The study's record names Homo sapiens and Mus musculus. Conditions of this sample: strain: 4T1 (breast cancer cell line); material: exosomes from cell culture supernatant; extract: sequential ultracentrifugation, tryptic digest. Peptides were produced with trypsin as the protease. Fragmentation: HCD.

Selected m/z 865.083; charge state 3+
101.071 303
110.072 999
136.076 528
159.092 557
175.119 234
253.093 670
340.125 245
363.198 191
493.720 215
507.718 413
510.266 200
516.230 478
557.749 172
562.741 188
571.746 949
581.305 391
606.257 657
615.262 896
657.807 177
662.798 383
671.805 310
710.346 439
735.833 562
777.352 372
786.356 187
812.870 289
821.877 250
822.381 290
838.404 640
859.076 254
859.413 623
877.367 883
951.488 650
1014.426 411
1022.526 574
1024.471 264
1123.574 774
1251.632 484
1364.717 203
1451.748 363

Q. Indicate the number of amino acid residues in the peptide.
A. Residues: 22.

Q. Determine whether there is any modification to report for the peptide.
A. No.

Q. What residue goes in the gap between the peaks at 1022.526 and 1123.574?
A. The step is 101.048; threonine (T) has residue mass 101.048 and matches it.

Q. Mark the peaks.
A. 110.072 (imm(H)), 571.746 (b(9)++), 615.262 (b(10)++), 877.367 (b(7)), 1123.574 (y(10)), 253.093 (internal DH), 606.257 (b(10)-H2O++), 951.488 (y(8)), 838.404 (y(7)), 859.413 (precursor-NH3+++), 1022.526 (y(9)), 735.833 (b(12)++), 136.076 (imm(Y)), 1251.632 (y(11)), 710.346 (y(6)), 507.718 (b(8)++), 1014.426 (b(8)), 581.305 (y(5)), 662.798 (b(11)-H2O++), 777.352 (b(13)-H2O++), 1451.748 (y(13)), 671.805 (b(11)++), 101.071 (imm(Q)), 822.381 (b(14)++ isotope), 812.870 (b(14)-H2O++), 859.076 (precursor-H2O+++), 821.877 (b(14)++), 175.119 (y(1)), 1364.717 (y(12)), 510.266 (y(4)), 363.198 (y(3)), 562.741 (b(9)-H2O++), 786.356 (b(13)++)

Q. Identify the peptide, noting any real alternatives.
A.
- ERESPYDHQSLQTALQEAFTSR (near certain)

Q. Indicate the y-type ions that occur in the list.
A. y1, y3, y4, y5, y6, y7, y8, y9, y10, y11, y12 and y13.